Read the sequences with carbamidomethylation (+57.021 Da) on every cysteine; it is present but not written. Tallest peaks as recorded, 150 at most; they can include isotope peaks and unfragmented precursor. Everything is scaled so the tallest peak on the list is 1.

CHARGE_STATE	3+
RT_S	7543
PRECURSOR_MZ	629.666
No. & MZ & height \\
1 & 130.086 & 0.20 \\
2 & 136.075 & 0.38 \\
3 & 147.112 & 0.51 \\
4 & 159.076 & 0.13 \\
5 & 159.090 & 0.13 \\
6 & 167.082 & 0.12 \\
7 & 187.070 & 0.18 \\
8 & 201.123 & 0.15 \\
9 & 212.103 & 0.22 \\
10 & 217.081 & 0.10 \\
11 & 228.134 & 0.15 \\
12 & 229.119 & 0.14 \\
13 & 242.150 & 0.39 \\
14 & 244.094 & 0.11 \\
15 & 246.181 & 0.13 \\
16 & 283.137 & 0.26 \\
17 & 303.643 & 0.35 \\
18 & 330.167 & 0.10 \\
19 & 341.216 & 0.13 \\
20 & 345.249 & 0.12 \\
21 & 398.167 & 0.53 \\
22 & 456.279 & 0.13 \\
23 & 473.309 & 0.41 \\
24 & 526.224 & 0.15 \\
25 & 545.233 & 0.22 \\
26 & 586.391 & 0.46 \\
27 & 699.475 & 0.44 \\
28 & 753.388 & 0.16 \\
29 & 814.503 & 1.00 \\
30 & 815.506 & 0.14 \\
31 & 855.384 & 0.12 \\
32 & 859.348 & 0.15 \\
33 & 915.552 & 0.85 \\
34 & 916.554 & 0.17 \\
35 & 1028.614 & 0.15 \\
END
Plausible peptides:
1. ADFPNADQLTDLLQVVK, probability 99%
Elemental formula: C84H135N21O28
Matched intensity: 84%
Bonds covered: 11 of 16
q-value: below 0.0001
Protein: Malolactic enzyme (IGS65_008360, A0AAX1K1Q5)
Location: 348-364
Residues whose order the peaks leave open: A1-D2, F3-N5, A6-Q8
Fragment matches: 814.503: y7, 915.552: y8, 398.167: internal-PNAD, 147.112: y1, 586.391: y5, 699.475: y6, 473.309: y4, 242.150: internal-QL, 283.137: internal-PNA, 212.103: internal-PN, 545.233: b5, 130.086: y1-NH3, 187.070: b2, 916.554: y8 isotope, 526.224: internal-PNADQ, 201.123: internal-DL-CO, 859.348: b8, 228.134: internal-QV, 229.119: internal-DL, 815.506: y7 isotope, 246.181: y2, 341.216: internal-LQV, 159.076: a2, 456.279: y4-NH3, 345.249: y3, 244.094: internal-DQ, 217.081: internal-TD, 330.167: internal-LTD

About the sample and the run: The specimen is from Streptococcus mutans serotype C. Conditions of this sample: material: cytoplasmic membrane; medium: Terleckyj defined medium; genotype: srtA deletion. Protease used: trypsin. The spectra were recorded on Q Exactive HF.